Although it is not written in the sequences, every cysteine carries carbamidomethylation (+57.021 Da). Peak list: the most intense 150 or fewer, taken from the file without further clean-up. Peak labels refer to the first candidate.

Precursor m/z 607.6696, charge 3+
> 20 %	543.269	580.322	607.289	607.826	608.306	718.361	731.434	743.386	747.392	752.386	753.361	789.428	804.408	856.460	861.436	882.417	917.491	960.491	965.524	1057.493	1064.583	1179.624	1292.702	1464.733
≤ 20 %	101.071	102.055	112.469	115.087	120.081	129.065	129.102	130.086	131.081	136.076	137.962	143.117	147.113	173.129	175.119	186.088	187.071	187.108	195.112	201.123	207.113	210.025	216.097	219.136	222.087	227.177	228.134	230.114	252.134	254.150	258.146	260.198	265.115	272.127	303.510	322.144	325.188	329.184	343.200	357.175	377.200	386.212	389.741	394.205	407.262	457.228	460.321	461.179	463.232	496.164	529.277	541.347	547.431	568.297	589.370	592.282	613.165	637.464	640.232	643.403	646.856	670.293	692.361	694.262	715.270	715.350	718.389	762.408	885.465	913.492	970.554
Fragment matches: y1 +K (147.113) | y4 +KKG (460.321) | y9 (965.524) | y10 +V (1064.583) | y11 +D (1179.624) | y12 +L (1292.702) | y12^2+ (646.856) | b2 +VS (187.108) | b3 +A (258.146) | b4 +A (329.184) | y1-H2O (129.102) | y1-NH3 (130.086) | int. SAA (230.114) | int. AASL (343.200)
Peptide: VSAASLLDVSTTTDKKGK [high]
Mods: none; Precursor error: -1.2 ppm; Explained intensity: 22%; From protein: Oxygen-evolving enhancer protein 2, chloroplastic (PSBP, P11471); Position in protein: 165-182; Protein's organism: Chlamydomonas reinhardtii; Measured neutral mass: 1819.987 Da; Order taken from the database: V1-S2, S5-L6, S10-D14, K15-G17

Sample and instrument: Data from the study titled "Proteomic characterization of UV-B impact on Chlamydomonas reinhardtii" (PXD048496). This one is from Chlamydomonas reinhardtii. Conditions of this sample: material: cells, membrane-enriched pellet; treatment: UV-B; time: 16 h; medium: High Salt Medium. The protease here was trypsin. Mass spectrometer: Q Exactive HF.